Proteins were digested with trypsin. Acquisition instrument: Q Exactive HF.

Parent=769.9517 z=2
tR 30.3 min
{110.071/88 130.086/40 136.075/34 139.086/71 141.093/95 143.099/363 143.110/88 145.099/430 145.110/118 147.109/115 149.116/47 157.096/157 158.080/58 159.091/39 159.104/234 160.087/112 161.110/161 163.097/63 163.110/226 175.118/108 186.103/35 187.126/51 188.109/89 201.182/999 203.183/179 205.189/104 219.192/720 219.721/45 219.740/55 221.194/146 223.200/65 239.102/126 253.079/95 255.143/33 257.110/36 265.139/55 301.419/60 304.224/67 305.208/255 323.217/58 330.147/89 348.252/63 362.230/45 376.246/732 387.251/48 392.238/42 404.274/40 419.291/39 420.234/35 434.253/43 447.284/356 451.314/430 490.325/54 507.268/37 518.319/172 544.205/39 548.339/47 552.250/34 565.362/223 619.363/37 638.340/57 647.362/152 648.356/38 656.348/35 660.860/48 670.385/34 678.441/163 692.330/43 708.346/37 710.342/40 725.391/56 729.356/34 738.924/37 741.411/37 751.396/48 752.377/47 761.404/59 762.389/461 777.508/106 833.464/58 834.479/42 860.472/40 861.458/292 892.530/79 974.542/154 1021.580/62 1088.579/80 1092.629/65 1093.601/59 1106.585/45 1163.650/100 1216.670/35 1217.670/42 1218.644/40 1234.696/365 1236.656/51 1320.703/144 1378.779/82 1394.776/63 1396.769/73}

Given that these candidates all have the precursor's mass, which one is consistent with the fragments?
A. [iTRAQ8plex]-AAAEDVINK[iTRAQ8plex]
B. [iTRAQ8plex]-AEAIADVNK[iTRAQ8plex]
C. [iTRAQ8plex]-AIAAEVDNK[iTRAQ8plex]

Option A: [iTRAQ8plex]-AAAEDVINK[iTRAQ8plex]. Count the b and y ions that match: 16 for A, 6 for B and 6 for C.

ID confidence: 0.99
Fragment assignments: 305.208 = cleaved tag, 348.252 = a1, 376.246 = b1, 419.291 = a2, 447.284 = b2, 451.314 = y1, 490.325 = a3, 518.319 = b3, 548.339 = y2-NH3, 565.362 = y2, 647.362 = b4, 678.441 = y3, 762.389 = b5, 777.508 = y4, 833.464 = a6, 861.458 = b6, 892.530 = y5, 974.542 = b7, 1021.580 = y6, 1088.579 = b8, 1092.629 = y7, 1163.650 = y8